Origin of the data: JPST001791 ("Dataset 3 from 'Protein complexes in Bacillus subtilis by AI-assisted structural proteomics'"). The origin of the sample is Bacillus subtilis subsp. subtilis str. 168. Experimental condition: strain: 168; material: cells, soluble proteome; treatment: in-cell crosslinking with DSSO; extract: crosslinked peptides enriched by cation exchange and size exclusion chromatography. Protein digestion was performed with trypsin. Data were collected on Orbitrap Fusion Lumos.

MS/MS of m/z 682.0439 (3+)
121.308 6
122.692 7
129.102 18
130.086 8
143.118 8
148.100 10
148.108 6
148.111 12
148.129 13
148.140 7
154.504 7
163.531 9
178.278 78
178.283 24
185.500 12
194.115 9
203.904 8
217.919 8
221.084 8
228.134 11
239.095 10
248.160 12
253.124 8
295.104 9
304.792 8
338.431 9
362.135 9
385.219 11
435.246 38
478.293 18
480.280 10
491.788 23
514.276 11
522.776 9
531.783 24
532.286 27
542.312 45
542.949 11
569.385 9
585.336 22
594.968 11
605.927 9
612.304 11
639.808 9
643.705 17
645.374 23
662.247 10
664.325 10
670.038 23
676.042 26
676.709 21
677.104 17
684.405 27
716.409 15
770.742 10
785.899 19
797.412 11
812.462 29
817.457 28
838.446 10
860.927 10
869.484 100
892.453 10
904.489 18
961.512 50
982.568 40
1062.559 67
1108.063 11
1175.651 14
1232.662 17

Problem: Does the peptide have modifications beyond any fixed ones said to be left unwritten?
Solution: Negative.

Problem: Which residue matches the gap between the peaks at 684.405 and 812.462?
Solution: The observed gap, 128.057, agrees with the residue mass of glutamine (Q), 128.059.

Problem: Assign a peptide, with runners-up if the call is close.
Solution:
#1 DTRVIVQGITGSTALFHTK: 99%

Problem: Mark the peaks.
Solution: y1-H2O at 129.102, y1-NH3 at 130.086, internal VQ at 228.134, y2 at 248.160, y3 at 385.219, b8^2 at 435.246, b9^2 at 491.788, y4-H2O at 514.276, y10-H2O^2 at 522.776, y10^2 at 531.783, y4 at 532.286, b10^2 at 542.312, b5 at 585.336, y18^3 at 643.705, y5 at 645.374, parent-H2O^3 at 676.042, b6 at 684.405, y6 at 716.409, b7 at 812.462, y7 at 817.457, b8 at 869.484, y8 at 904.489, y9 at 961.512, b9 at 982.568, y10 at 1062.559, y11 at 1175.651, y12 at 1232.662